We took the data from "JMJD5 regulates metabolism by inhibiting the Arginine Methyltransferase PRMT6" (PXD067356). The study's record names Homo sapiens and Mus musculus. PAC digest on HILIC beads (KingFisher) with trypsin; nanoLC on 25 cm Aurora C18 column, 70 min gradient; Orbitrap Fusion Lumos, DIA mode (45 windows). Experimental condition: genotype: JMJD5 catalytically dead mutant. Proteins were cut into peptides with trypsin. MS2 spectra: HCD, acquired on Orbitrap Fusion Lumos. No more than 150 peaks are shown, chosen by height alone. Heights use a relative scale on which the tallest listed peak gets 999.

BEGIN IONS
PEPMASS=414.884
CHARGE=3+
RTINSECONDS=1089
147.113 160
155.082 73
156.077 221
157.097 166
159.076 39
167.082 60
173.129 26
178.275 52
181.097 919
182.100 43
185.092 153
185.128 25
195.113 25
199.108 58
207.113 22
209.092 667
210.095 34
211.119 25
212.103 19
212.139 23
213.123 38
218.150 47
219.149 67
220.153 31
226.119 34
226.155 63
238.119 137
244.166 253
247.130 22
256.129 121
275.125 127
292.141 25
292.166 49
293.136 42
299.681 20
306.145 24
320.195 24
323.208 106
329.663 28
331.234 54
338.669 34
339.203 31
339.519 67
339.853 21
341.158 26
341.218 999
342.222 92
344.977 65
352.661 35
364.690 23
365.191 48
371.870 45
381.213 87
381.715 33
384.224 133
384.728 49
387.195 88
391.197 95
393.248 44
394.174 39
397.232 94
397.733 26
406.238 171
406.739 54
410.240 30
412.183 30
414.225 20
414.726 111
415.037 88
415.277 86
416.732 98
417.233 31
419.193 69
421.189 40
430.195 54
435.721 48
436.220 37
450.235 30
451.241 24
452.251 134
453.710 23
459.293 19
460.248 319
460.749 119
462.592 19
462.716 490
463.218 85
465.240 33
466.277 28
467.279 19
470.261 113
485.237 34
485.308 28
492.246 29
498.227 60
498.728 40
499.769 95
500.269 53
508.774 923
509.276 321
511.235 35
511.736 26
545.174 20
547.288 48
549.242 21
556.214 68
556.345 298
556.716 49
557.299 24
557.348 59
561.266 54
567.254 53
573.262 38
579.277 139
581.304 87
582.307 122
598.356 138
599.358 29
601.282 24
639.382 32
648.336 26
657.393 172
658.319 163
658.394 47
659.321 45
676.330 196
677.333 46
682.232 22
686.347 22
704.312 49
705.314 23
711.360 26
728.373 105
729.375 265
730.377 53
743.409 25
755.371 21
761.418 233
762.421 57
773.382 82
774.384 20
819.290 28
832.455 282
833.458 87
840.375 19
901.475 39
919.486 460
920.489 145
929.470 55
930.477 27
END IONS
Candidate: EPPSAYKEPPK
Confidence: 99%
Other possibilities: none in contention
PTMs: none; Elemental formula: C57H87N13O18; Explained intensity: 54%; Cleavages seen: 10 of 10; Measured neutral mass: 1241.630 Da; Order not fixed by the main ion series: none
Matched peaks:
y1	147.113
internal PS-CO	157.097
internal SA	159.076
internal PS-H2O	167.082
internal PS	185.092
internal PP	195.113
a2	199.108
b2-H2O	209.092
b2-H2O isotope	210.095
y2-H2O	226.155
internal PSA-H2O	238.119
y2	244.166
internal PSA	256.129
internal YK	292.166
y5++	299.681
b3-H2O	306.145
y3-H2O	323.208
y9+++	339.519
y9+++ isotope	339.853
y3	341.218
y3 isotope	342.222
y10+++	371.870
y6++	381.213
y6++ isotope	381.715
b7++	387.195
y7++	416.732
y7++ isotope	417.233
internal PSAY	419.193
internal SAYK	450.235
y4-H2O	452.251
y8++	460.248
y8++ isotope	460.749
y4	470.261
internal AYKE	492.246
y9-H2O++	499.769
y9-H2O++ isotope	500.269
y9++	508.774
y9++ isotope	509.276
internal PSAYK	547.288
y10++	557.299
y5	598.356
y5 isotope	599.358
internal PSAYKE	676.330
internal PSAYKE isotope	677.333
y6-H2O	743.409
b7-H2O	755.371
y6	761.418
y6 isotope	762.421
b7	773.382
b7 isotope	774.384
y7	832.455
y7 isotope	833.458
y8-H2O	901.475
y8	919.486
y8 isotope	920.489